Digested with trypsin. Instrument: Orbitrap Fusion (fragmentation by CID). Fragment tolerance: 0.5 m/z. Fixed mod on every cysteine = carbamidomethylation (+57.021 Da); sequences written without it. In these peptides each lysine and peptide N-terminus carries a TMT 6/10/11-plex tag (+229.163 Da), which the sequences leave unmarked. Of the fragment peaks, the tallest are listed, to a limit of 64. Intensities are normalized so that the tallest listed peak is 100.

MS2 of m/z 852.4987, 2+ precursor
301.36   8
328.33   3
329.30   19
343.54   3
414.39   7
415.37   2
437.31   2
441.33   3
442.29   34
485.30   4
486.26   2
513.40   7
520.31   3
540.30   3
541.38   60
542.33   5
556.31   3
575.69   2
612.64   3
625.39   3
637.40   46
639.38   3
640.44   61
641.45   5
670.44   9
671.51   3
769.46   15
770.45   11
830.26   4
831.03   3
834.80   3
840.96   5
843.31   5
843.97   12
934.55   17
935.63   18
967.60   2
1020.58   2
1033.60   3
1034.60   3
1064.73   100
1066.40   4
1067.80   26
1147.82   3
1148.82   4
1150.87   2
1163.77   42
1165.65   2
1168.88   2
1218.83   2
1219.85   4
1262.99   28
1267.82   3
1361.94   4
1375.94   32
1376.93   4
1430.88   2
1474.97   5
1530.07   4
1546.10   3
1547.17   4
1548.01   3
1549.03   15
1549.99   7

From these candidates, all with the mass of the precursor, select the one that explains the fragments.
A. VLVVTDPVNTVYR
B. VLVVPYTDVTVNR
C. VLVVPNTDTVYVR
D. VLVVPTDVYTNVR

Answer: C
b and y ions with a match: 11 for A, 10 for B, 16 for C and 11 for D.

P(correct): 99%
Labelled peaks: 301.36 -> a1, 329.30 -> b1, 414.39 -> a2, 437.31 -> y3, 442.29 -> b2, 513.40 -> a3, 541.38 -> b3, 542.33 -> b3+i, 612.64 -> a4, 637.40 -> y5, 640.44 -> b4, 641.45 -> b4+i, 934.55 -> b7-H2O, 935.63 -> b7-NH3, 967.60 -> y8, 1064.73 -> y9, 1067.80 -> b8, 1150.87 -> b9-H2O, 1163.77 -> y10, 1168.88 -> b9, 1262.99 -> y11, 1267.82 -> b10, 1375.94 -> y12, 1376.93 -> y12+i, 1430.88 -> b11, 1530.07 -> b12